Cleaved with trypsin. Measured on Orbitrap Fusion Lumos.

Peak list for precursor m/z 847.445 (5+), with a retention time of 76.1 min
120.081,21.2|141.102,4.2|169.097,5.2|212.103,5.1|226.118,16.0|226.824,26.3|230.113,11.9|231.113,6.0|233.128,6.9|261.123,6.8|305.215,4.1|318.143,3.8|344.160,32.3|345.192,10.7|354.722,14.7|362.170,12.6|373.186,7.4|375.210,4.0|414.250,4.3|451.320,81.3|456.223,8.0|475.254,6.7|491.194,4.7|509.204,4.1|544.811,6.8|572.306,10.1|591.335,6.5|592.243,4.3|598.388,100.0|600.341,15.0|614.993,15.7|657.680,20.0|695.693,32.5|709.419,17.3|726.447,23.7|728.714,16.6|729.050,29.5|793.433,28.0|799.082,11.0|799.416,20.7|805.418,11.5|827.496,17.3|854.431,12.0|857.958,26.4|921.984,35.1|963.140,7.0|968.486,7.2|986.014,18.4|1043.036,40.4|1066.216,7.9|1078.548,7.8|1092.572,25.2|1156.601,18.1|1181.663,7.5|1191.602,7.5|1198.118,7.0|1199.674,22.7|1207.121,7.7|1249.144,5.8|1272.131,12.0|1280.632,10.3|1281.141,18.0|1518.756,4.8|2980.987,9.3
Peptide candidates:
1. (tmtpro)-YVEVHRPLSAEEQQNVQTM(ox)PYTLPAGFTQFK(tmtpro): 0.99
Mods: a TMTpro tag on the N-terminus, oxidation on M19 and a TMTpro tag on K31
Chemical formula: C179[13C]14H296N44[15N]4O56S
Matched intensity: 81%
Cleavages seen: 15 of 30
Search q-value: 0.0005
Neutral mass: 4232.189 Da
Fragment matches:
451.320,y1
598.388,y2
726.447,y3
827.496,y4
414.250,y4²⁺
1199.674,y8
600.341,y8²⁺
544.811,b6²⁺
793.433,b11²⁺
857.958,b12²⁺
572.306,b12³⁺
921.984,b13²⁺
614.993,b13³⁺
986.014,b14²⁺
657.680,b14³⁺
1043.036,b15²⁺
695.693,b15³⁺
1092.572,b16²⁺
728.714,b16³⁺
1156.601,b17²⁺
1207.121,b18²⁺
1280.632,b19²⁺
709.419,y3-NH3
1181.663,y8-H2O
591.335,y8-H2O²⁺
1198.118,b18-H2O²⁺
1272.131,b19-NH3²⁺
141.102,int PA-CO
169.097,int PA
212.103,int QT-H2O
226.118,int PAG
230.113,int QT
233.128,int PY-CO
261.123,int PY
344.160,int PYT-H2O
362.170,int PYT
373.186,int PAGF
475.254,int PYTL
509.204,int TM(ox)PY
120.081,imm. F
305.215,intact tag
729.050,b16³⁺ iso1
1281.141,b19²⁺ iso1